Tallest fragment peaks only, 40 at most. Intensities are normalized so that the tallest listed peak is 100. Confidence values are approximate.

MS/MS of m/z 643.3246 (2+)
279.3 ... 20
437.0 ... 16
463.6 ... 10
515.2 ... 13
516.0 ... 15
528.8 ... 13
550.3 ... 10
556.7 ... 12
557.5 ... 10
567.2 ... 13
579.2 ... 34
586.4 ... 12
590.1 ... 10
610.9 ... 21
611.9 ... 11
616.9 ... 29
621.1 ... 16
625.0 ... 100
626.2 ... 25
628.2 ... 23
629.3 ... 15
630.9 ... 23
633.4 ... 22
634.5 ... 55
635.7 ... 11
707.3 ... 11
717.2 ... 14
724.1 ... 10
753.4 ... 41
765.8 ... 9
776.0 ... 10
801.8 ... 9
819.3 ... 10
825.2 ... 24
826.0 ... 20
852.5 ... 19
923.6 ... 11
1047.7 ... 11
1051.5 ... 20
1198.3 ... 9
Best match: SFGAAVIYNESK
Confidence in the match: probable
PTMs: none | Precursor mass error: -0.3 ppm | Share of listed intensity explained: 21% | Protein match: Uncharacterized protein (KP509_07G073700, A0A8T2UI81) | Residues: 225-236 | Observed mass: 1284.635 Da | Order not fixed by the main ion series: S1-F2, G3-A5, I7-K12
Matched peaks:
753.4	y6
852.5	y7
1051.5	y10
515.2	b6-H2O
923.6	y8 or b9
634.5	parent-H2O²⁺

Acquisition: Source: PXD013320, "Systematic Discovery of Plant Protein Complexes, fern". Species: Ceratopteris richardii. Conditions of this sample: run type: fraction series; material: frond extract; extract: native extract, size exclusion chromatography. Proteins were subjected to digestion with trypsin. Source instrument: Orbitrap Fusion. Fragment m/z values are accurate only to about 0.5.